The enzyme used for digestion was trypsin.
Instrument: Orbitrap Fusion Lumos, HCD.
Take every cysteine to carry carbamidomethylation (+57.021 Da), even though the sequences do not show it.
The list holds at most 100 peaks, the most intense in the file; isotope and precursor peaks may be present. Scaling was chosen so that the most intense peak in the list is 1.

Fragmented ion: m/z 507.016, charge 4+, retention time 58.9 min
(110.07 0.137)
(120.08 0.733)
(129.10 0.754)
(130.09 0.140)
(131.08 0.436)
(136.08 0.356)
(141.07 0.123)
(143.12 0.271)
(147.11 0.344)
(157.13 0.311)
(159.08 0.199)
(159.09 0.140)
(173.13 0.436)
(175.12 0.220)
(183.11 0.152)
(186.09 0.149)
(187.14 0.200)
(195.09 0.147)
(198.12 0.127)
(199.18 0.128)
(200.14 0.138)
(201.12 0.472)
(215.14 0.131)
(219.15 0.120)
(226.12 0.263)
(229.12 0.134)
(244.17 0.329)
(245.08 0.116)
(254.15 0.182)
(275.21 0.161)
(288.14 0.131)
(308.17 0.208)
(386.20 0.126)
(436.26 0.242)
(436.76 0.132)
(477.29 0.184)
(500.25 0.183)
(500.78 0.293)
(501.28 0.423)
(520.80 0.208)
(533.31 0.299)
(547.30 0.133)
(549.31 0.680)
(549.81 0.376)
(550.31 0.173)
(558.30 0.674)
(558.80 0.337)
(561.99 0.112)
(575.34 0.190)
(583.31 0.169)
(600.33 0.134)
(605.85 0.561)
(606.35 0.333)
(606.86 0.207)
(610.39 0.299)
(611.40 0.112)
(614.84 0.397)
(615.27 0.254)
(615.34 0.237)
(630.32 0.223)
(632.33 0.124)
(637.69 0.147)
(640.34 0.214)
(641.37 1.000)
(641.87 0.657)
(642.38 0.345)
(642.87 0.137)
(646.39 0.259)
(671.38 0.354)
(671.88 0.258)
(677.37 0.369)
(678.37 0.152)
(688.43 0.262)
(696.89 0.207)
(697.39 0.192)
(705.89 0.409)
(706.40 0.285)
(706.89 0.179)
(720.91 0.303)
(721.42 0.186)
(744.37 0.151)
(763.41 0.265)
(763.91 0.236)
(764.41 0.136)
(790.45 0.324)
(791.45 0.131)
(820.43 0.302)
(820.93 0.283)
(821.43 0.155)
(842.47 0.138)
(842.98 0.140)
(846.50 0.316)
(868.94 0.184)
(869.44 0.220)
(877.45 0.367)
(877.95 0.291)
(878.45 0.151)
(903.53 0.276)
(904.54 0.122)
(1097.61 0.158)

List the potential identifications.
1. ISANNDEAIGHLIAEAMKK (99%)

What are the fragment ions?
641.37 = y12^2+ | 129.10 = y1-18 | 549.31 = y10^2+ | 641.87 = y12^2+ M+1 | 605.85 = y11^2+ | 201.12 = b2 | 173.13 = a2 | 705.89 = y13^2+ | 549.81 = y10^2+ M+1 | 677.37 = y6 | 877.45 = y16^2+ | 642.38 = y12^2+ M+2 | 147.11 = y1 | 606.35 = y11^2+ M+1 | 244.17 = a3 | 790.45 = y7 | 820.43 = y15^2+ | 877.95 = y16^2+ M+1 | 706.40 = y13^2+ M+1 | 820.93 = y15^2+ M+1 | 903.53 = y8 | 763.41 = y14^2+ | 615.27 = b6 | 763.91 = y14^2+ M+1 | 869.44 = y16-17^2+ M+1 | 520.80 = y9^2+ | 308.17 = internal IGH | 606.86 = y11^2+ M+2 | 696.89 = y13-18^2+ | 697.39 = y13-18^2+ M+1 | 868.94 = y16-17^2+ | 477.29 = y4 | 500.25 = b5 | 254.15 = b3-18 | 706.89 = y13^2+ M+2 | 550.31 = y10^2+ M+2 | 275.21 = y2 | 1097.61 = y10 | 821.43 = y15^2+ M+2 | 678.37 = y6 M+1 | 183.11 = b2-18 | 878.45 = y16^2+ M+2 | 130.09 = y1-17 | 110.07 = Imm-H | 642.87 = y12^2+ M+3 | 764.41 = y14^2+ M+2 | 791.45 = y7 M+1 | 386.20 = b4 | 904.54 = y8 M+1